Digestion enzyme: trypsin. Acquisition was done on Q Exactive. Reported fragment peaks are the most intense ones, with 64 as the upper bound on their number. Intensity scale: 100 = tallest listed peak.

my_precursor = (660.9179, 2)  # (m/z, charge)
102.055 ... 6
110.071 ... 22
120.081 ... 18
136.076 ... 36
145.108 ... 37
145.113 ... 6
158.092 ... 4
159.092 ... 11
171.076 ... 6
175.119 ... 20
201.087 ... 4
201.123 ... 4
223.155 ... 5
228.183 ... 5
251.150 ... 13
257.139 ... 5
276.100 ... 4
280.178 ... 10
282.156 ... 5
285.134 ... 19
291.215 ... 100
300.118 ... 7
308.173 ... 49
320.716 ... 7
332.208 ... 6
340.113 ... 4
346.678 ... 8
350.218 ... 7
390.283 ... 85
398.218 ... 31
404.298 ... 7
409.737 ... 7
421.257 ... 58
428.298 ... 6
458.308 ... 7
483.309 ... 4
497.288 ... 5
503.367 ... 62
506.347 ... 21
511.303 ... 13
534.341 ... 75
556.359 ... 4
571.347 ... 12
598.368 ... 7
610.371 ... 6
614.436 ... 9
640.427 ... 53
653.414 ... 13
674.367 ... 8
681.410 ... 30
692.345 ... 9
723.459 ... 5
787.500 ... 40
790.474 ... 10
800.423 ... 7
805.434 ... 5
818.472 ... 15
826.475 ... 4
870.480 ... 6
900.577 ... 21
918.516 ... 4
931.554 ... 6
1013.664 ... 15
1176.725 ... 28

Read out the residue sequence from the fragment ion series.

At charge 2+, a precursor m/z of 660.9179 gives a neutral mass of 1319.821 Da.

In the y series, reading runs from the C-terminus and begins at water plus a proton (19.018):
y1 291.215: +272.197 = K(+144.10)
y2 390.283: +99.068 = V
y3 503.367: +113.084 = L/I
y4 640.427: +137.060 = H
y5 787.500: +147.073 = F
y6 900.577: +113.077 = L/I
y7 1013.664: +113.087 = L/I
From the last y ion to the whole peptide (MH+): 307.16 = Y with the terminal +144.10

For the b series, read from the N-terminus and start from a proton (1.007):
b1 308.173: +307.166 = Y with the terminal +144.10
b2 421.257: +113.084 = L/I
b3 534.341: +113.084 = L/I
b4 681.410: +147.069 = F
b5 818.472: +137.062 = H
b6 931.554: +113.082 = L/I
Gap between the last b ion and the whole peptide (MH+, less water): 371.26 = a gap consistent with K(+144.10) + V

Answer: the peptide is [iTRAQ4plex]-YLLFHLVK[iTRAQ4plex], with calculated mass 1319.821 Da. The steps do not tell L from I, so the letters chosen there are not shown by the ladders.

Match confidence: 0.99
Interpreted peaks:
291.215 y1
390.283 y2
503.367 y3
640.427 y4
320.716 y4++
787.500 y5
900.577 y6
1013.664 y7
308.173 b1
421.257 b2
534.341 b3
681.410 b4
818.472 b5
409.737 b5++
931.554 b6
280.178 a1
506.347 a3
653.414 a4
790.474 a5
223.155 int. HL-CO
251.150 int. HL
257.139 int. FH-CO
285.134 int. FH
350.218 int. HLV
398.218 int. LFH
497.288 int. FHLV
511.303 int. LLFH
110.071 immonium H
120.081 immonium F
136.076 immonium Y
145.108 intact tag